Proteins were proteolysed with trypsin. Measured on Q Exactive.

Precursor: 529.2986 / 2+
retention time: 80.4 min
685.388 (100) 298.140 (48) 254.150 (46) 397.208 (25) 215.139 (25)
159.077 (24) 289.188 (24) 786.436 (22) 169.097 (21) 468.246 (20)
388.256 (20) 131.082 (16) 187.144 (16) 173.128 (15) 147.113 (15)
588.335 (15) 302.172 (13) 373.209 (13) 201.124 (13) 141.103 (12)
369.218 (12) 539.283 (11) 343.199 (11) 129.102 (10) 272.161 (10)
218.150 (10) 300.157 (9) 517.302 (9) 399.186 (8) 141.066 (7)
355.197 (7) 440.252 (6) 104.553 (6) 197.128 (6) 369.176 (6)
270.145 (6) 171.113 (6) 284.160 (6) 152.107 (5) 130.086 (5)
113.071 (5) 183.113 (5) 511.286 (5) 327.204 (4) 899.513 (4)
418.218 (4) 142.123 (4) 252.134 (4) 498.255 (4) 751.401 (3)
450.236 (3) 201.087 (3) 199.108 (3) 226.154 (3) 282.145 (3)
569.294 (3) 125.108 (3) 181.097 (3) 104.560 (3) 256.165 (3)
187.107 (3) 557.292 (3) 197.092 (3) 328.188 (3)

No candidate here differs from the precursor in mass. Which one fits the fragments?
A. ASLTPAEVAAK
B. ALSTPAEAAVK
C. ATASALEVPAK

A fits best.

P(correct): 99%
Peak annotations:
mz,ion
129.102,y1-H2O
130.086,y1-NH3
131.082,a2
141.066,b2-H2O
141.103,int. PA-CO
147.113,y1
159.077,b2
169.097,int. PA
171.113,int. VA
181.097,int. TP-H2O
187.144,int. LT-CO
197.128,int. LT-H2O
199.108,int. TP
201.087,int. AE
201.124,y2-NH3
215.139,int. LT
218.150,y2
252.134,int. TPA-H2O
254.150,b3-H2O
270.145,int. TPA
272.161,b3
282.145,int. AEV-H2O
284.160,int. SLT-H2O
289.188,y3
298.140,int. PAE
300.157,int. AEV
302.172,int. SLT
343.199,y7^2
355.197,b4-H2O
373.209,b4
388.256,y4
397.208,int. PAEV
399.186,int. TPAE
468.246,int. PAEVA
517.302,y5
539.283,int. PAEVAA
588.335,y6
685.388,y7
751.401,b8-H2O
786.436,y8
899.513,y9